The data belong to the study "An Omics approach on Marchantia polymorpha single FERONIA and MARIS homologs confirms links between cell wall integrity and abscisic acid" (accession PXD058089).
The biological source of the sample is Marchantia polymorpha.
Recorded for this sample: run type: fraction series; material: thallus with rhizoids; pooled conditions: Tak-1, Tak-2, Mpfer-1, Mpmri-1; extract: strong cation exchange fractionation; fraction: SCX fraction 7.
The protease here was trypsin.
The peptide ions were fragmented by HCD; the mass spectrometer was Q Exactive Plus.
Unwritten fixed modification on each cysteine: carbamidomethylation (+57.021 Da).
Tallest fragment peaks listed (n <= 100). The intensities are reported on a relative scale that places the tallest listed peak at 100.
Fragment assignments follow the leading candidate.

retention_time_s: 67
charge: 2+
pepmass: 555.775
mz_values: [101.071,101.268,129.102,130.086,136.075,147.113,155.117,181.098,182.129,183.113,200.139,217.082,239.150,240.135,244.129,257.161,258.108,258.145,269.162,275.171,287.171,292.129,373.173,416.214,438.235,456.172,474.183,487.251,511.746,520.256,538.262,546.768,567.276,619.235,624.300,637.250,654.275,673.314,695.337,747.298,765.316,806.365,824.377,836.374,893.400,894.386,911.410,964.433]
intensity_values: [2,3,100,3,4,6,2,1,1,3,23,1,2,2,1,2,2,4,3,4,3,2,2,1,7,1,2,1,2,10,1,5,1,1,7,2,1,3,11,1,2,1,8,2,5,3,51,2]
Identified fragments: y1 +K = 147.113, y2 +Q = 275.171, y3 +Y = 438.235, y4 +E = 567.276, y5 +G = 624.300, y6 +A = 695.337, y7 +E = 824.377, y8 +S = 911.410, y9^2+ +K = 520.256, b2 +AK = 200.139, b3 +S = 287.171, b4 +E = 416.214, b5 +A = 487.251, b5^2+ = 244.129, b7 +GE = 673.314, b8 +Y = 836.374, b9 +Q = 964.433, y1-H2O = 129.102, y1-NH3 = 130.086, y2-H2O = 257.161, y2-NH3 = 258.145, y7-H2O = 806.365, y8-H2O = 893.400, y8-NH3 = 894.386, y9-NH3^2+ = 511.746, b2-H2O = 182.129, b2-NH3 = 183.113, b3-H2O = 269.162, p-H2O^2+ = 546.768, int(SE) = 217.082, int(EAG) = 258.108, int(YQ) = 292.129, immonium Q = 101.071, immonium Y = 136.075
Putative IDs:
- AKSEAGEYQK | 0.99
Molecular formula: C47H75N13O18
Calculated mass: 1109.5353 Da
Intensity explained: 92%
Backbone bonds with an ion: 9 of 9
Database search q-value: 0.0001
Neutral mass: 1109.535 Da
Order taken from the database: none